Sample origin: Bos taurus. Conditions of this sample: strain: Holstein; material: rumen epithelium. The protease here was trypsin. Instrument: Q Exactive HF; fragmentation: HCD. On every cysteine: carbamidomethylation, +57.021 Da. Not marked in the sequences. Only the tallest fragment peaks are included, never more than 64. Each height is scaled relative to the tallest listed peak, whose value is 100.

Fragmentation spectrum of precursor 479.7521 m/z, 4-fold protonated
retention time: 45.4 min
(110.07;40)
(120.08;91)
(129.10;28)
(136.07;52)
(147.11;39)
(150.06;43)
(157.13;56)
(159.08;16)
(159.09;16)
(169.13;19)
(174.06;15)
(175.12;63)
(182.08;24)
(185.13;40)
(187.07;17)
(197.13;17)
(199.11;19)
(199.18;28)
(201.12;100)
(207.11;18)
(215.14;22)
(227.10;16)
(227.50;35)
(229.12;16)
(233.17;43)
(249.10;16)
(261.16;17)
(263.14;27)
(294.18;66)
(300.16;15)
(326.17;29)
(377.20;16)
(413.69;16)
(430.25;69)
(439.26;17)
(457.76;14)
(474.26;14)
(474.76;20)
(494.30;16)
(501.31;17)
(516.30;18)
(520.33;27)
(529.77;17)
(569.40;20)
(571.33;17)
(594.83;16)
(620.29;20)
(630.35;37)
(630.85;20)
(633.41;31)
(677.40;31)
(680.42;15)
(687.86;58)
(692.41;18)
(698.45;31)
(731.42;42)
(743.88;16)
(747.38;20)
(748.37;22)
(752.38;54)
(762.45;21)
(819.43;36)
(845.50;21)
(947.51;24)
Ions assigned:
y1 175.12
y3 377.20
y5 620.29
y6 748.37
y7 819.43
y8 947.51
y8^2+ 474.26
y10^2+ 594.83
y11^2+ 630.35
y12^2+ 687.86
y13^2+ 752.38
b2 185.13
b3 300.16
y9-NH3^2+ 529.77
y13-NH3^2+ 743.88
a2 157.13
Matches:
  LADLEDALQKAKQDMAR: near certain, 99%
PTMs: none
Formula: C80H138N24O28S
Error: -2.1 ppm
Matched intensity: 27%
Neutral mass: 1914.979 Da
Residues the ladder does not order: L1-A2, L8-Q9, Q13-D14, M15-A16